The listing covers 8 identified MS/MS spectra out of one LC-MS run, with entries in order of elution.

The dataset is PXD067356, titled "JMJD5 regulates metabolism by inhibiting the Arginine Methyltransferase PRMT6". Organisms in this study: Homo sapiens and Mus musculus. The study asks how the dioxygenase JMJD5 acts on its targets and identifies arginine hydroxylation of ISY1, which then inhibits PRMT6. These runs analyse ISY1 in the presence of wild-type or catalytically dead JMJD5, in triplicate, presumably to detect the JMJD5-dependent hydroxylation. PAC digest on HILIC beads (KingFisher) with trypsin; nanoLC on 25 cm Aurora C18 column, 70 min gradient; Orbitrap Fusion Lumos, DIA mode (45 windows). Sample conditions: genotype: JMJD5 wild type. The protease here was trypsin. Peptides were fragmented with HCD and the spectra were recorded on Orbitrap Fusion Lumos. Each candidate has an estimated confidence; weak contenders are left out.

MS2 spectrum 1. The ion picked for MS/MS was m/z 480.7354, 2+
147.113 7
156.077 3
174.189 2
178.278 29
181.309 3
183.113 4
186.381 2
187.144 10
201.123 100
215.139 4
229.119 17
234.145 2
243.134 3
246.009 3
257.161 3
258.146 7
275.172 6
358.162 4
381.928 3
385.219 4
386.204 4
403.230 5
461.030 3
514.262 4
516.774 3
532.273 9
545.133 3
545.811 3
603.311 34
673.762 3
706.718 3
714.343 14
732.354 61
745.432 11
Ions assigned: y1 at 147.113, a2 at 201.123, int LE-CO at 215.139, b2 at 229.119, int LE at 243.134, y2-H2O at 257.161, y2-NH3 at 258.146, y2 at 275.172, b3 at 358.162, y3-H2O at 385.219, y3-NH3 at 386.204, y3 at 403.230, y4-H2O at 514.262, y4 at 532.273, y5 at 603.311, y6-H2O at 714.343, y6 at 732.354
Best match: DLEAEQQK
Confidence: very high, 99%
Modifications: none
Formula: C39H65N11O17
Error: +0.3 ppm
Explained intensity: 76%
Backbone bonds with an ion: 6 of 7
Organism: Homo sapiens
Stretches of unproven order: D1-L2

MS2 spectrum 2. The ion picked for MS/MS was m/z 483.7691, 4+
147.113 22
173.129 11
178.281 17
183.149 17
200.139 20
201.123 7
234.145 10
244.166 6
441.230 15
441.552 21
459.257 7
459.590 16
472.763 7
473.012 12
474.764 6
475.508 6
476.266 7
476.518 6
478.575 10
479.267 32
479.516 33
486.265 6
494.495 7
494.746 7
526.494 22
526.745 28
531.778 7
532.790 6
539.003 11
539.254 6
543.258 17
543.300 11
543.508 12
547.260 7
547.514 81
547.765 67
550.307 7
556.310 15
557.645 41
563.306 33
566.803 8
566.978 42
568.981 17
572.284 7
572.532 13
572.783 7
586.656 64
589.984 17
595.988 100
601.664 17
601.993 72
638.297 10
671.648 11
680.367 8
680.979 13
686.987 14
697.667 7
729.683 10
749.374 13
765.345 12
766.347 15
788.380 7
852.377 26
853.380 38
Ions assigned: y1 at 147.113, a2 at 200.139, y2 at 234.145, y5 at 459.257, b13³⁺ at 459.590, precursor-H2O⁴⁺ at 479.267, precursor-NH3⁴⁺ at 479.516, b16³⁺ at 543.300, y6 at 556.310, b17³⁺ at 566.978, y17³⁺ at 568.981, b18³⁺ at 595.988, b13-NH3²⁺ at 680.367
Best match: NLGPSRRSPGTPRPPGASK
Confidence: high, 90%
Modifications: none
Formula: C81H138N30O25
Error: +1.2 ppm
Explained intensity: 27%
Backbone bonds with an ion: 6 of 18
Organism: Homo sapiens
Stretches of unproven order: N1-L2, G3-R13, P15-G16

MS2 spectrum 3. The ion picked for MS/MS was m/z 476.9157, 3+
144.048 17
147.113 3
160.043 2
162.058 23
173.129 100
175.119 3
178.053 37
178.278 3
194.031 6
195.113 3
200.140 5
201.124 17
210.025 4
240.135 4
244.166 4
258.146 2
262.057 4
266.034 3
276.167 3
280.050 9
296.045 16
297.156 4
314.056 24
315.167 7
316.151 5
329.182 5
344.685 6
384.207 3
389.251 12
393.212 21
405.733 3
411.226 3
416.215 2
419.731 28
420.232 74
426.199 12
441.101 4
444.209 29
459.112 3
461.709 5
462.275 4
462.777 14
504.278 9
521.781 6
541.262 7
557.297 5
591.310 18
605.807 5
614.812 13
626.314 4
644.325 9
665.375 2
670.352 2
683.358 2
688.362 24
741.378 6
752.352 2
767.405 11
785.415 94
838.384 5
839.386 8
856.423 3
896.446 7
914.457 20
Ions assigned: a2 at 173.129, y1 at 175.119, int PP at 195.113, int AK at 200.140, b2 at 201.124, b5²⁺ at 258.146, y2 at 276.167, int DAK at 315.167, b3 at 316.151, int AKE at 329.182, y6²⁺ at 344.685, y7-H2O²⁺ at 384.207, y3 at 389.251, y7²⁺ at 393.212, int DAKE at 444.209, y4 at 504.278, y9²⁺ at 521.781, y10²⁺ at 557.297, y5 at 591.310, y11-H2O²⁺ at 605.807, y11²⁺ at 614.812, b6-H2O at 626.314, b6 at 644.325, y6-H2O at 670.352, y6 at 688.362, b7 at 741.378, y7-H2O at 767.405, y7 at 785.415, y8-H2O at 896.446, y8 at 914.457
Best match: SLDAKEPPSDLTR
Confidence: very high, 99%
Modifications: none
Formula: C60H101N17O23
Error: -0.2 ppm
Explained intensity: 57%
Backbone bonds with an ion: 11 of 12
Organism: Homo sapiens
Stretches of unproven order: S1-L2

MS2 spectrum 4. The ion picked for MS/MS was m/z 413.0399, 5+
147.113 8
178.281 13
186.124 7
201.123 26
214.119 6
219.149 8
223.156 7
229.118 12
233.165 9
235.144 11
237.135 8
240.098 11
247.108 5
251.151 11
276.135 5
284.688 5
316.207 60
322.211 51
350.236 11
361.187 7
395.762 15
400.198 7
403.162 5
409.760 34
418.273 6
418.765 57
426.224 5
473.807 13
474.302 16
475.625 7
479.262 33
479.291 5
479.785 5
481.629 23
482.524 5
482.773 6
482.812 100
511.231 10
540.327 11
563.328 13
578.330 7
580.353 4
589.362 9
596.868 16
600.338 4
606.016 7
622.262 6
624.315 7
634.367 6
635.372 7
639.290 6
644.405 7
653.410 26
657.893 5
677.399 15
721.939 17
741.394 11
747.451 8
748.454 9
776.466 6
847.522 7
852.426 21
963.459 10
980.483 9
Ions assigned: y1 at 147.113, a2 at 201.123, b2 at 229.118, y8³⁺ at 322.211, int YVH at 400.198, b7-H2O²⁺ at 426.224, y8-NH3²⁺ at 474.302, int HLLD at 479.262, y12³⁺ at 481.629, y8²⁺ at 482.812, y9²⁺ at 540.327, y10²⁺ at 596.868, y11-H2O²⁺ at 644.405, y11²⁺ at 653.410, y12²⁺ at 721.939, b7-NH3 at 852.426
Best match: VEQYVHLLDIRAARIHK
Confidence: high, 90%
Modifications: none
Formula: C93H153N29O24
Error: -0.6 ppm
Explained intensity: 43%
Backbone bonds with an ion: 7 of 16
Organism: Homo sapiens
Stretches of unproven order: V1-E2, Q3-V5, I10-H16

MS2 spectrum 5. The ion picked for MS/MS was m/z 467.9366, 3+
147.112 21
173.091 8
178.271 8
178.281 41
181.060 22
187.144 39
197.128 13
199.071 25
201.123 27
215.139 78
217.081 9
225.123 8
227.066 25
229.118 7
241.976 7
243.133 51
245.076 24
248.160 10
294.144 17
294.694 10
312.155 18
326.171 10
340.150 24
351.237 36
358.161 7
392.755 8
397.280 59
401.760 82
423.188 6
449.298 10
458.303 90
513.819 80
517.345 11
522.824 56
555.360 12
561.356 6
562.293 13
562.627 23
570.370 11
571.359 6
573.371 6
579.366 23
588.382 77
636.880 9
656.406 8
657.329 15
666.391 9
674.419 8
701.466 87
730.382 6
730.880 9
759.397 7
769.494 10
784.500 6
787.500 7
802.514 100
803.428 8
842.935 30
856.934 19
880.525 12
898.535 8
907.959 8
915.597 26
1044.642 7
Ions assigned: y1 at 147.112, int LT-CO at 187.144, int LT-H2O at 197.128, int DL-CO at 201.123, int LT at 215.139, a2 at 217.081, int LE-H2O at 225.123, b2-H2O at 227.066, int DL at 229.118, int LE at 243.133, b2 at 245.076, y2 at 248.160, y5²⁺ at 294.694, b3-H2O at 340.150, y6²⁺ at 351.237, b3 at 358.161, y7-H2O²⁺ at 392.755, y7²⁺ at 401.760, y8-H2O²⁺ at 449.298, y8²⁺ at 458.303, y9-H2O²⁺ at 513.819, y4 at 517.345, y9²⁺ at 522.824, y5-H2O at 570.370, y5-NH3 at 571.359, y10²⁺ at 579.366, y5 at 588.382, y11²⁺ at 636.880, y6 at 701.466, y7-H2O at 784.500, y7 at 802.514, y8 at 915.597, y9 at 1044.642
Best match: EDLELTLARLTK
Confidence: very high, 99%
Modifications: none
Formula: C61H108N16O21
Error: +0.3 ppm
Explained intensity: 71%
Backbone bonds with an ion: 10 of 11
Organism: Homo sapiens
Stretches of unproven order: R9-L10

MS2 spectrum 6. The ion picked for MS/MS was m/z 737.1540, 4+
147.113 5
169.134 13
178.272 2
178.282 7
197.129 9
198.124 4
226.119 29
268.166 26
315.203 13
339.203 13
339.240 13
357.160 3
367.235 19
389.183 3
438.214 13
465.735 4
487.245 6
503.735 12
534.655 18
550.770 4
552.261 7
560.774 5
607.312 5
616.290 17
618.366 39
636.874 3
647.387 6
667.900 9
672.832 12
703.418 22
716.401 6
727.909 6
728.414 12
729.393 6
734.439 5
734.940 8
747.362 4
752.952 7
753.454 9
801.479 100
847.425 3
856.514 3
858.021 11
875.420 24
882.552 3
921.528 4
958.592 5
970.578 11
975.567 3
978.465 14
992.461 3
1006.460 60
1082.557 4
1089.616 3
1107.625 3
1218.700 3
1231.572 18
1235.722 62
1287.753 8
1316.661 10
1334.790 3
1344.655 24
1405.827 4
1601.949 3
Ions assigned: y1 at 147.113, int PV-CO at 169.134, int PV at 197.129, int PQ-CO at 198.124, int PQ at 226.119, int PVA at 268.166, y3 at 315.203, int PQL at 339.203, int QMP at 357.160, int PVAV at 367.235, int PYQ at 389.183, b7²⁺ at 438.214, b4 at 487.245, b8²⁺ at 503.735, y15³⁺ at 534.655, b9²⁺ at 552.261, b10²⁺ at 616.290, y11²⁺ at 618.366, y18³⁺ at 647.387, y12²⁺ at 667.900, b11²⁺ at 672.832, y13²⁺ at 703.418, b6 at 747.362, y14²⁺ at 752.952, y14²⁺+i at 753.454, y15²⁺ at 801.479, b15-NH3²⁺ at 847.425, y16²⁺ at 858.021, b7 at 875.420, y8 at 882.552, y18²⁺ at 970.578, a8 at 978.465, b8 at 1006.460, y11-NH3 at 1218.700, b10 at 1231.572, y11 at 1235.722, a11 at 1316.661, y12 at 1334.790, b11 at 1344.655, y13 at 1405.827, y15 at 1601.949
Best match: MAQRPYQMPQLPVAVPQQGLRLQPAK
Confidence: very high, 99%
Modifications: none
Formula: C131H217N39O34S2
Error: -0.8 ppm
Explained intensity: 85%
Backbone bonds with an ion: 14 of 25
Stretches of unproven order: M1-R4, P5-Y6, P16-Q18, G19-Q23, P24-A25

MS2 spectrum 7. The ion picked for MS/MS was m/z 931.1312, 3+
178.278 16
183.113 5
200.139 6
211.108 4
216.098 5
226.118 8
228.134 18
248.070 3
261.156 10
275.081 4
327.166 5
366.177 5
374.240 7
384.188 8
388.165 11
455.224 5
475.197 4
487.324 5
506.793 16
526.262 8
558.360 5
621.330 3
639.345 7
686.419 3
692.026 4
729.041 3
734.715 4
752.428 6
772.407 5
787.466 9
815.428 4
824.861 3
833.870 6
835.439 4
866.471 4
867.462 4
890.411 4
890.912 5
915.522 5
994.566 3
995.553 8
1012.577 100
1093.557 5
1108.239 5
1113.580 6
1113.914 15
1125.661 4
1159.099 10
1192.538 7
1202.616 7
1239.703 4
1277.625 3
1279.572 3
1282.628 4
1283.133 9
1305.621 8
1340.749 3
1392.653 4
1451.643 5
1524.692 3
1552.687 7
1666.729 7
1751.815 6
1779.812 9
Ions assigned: a2 at 200.139, b2-NH3 at 211.108, int TN at 216.098, int PQ at 226.118, b2 at 228.134, int C(cam)S at 248.070, y2 at 261.156, int NC(cam) at 275.081, int PQT at 327.166, y3 at 374.240, b3 at 388.165, int PQTQ at 455.224, b4 at 475.197, y4 at 487.324, y9²⁺ at 506.793, int PQTQA at 526.262, y5 at 558.360, int PQTQAL at 639.345, y6 at 686.419, y7 at 787.466, b14-H2O²⁺ at 824.861, b14²⁺ at 833.870, b15²⁺ at 890.411, b15²⁺+i at 890.912, y8 at 915.522, y9-H2O at 994.566, y9-NH3 at 995.553, y9 at 1012.577, y10 at 1125.661, y20²⁺ at 1159.099, y21²⁺ at 1202.616, y11 at 1239.703, y22²⁺ at 1282.628, y22²⁺+i at 1283.133, y12 at 1340.749, b12 at 1451.643, a13 at 1524.692, b13 at 1552.687, b14 at 1666.729, a15 at 1751.815, b15 at 1779.812
Best match: LNC(cam)SPDSFRC(cam)TLTNIPQTQALLNK
Confidence: very high, 99%
Modifications: carbamidomethylation on C3 and carbamidomethylation on C10
Formula: C118H195N35O39S2
Error: -2.7 ppm
Explained intensity: 73%
Backbone bonds with an ion: 14 of 23
Organism: Homo sapiens
Stretches of unproven order: L1-N2, P5-L12, N23-K24

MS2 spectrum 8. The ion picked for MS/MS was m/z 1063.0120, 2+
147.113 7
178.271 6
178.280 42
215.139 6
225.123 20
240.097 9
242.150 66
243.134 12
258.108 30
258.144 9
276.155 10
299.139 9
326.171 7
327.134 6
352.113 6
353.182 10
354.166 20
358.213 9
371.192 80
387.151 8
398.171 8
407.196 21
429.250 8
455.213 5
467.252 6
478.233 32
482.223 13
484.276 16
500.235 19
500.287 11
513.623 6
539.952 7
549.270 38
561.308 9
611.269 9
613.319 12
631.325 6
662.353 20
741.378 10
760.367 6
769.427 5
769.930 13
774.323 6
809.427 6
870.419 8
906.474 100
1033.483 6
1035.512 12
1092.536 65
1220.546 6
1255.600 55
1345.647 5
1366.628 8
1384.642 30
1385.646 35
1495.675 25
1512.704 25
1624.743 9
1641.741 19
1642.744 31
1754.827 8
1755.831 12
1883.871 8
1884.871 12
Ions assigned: y1 at 147.113, int EL-CO at 215.139, b2-NH3 at 225.123, int QE-H2O at 240.097, b2 at 242.150, int EL at 243.134, int QE at 258.108, y2-H2O at 258.144, y2 at 276.155, b3-H2O at 353.182, b3-NH3 at 354.166, int PFL at 358.213, b3 at 371.192, int EQE at 387.151, y3 at 407.196, int PFLA at 429.250, b4-NH3 at 467.252, y4 at 478.233, b4 at 484.276, int QELE at 500.235, int PFLAA at 500.287, y5 at 549.270, b5 at 613.319, int PFLAAM at 631.325, y6 at 662.353, b6 at 741.378, y7 at 809.427, b7 at 870.419, y8 at 906.474, b8 at 1033.483, y9 at 1035.512, y10 at 1092.536, y11 at 1255.600, y12-H2O at 1366.628, y12 at 1384.642, y12+i at 1385.646, y13-NH3 at 1495.675, y13 at 1512.704, y14 at 1641.741, y14+i at 1642.744, y15 at 1754.827, y15+i at 1755.831, y16 at 1883.871, y16+i at 1884.871
Best match: LQELEQEYGEPFLAAMEK
Confidence: very high, 99%
Modifications: none
Formula: C95H145N21O32S
Error: +0.4 ppm
Explained intensity: 84%
Backbone bonds with an ion: 16 of 17
Organism: Homo sapiens
Stretches of unproven order: L1-Q2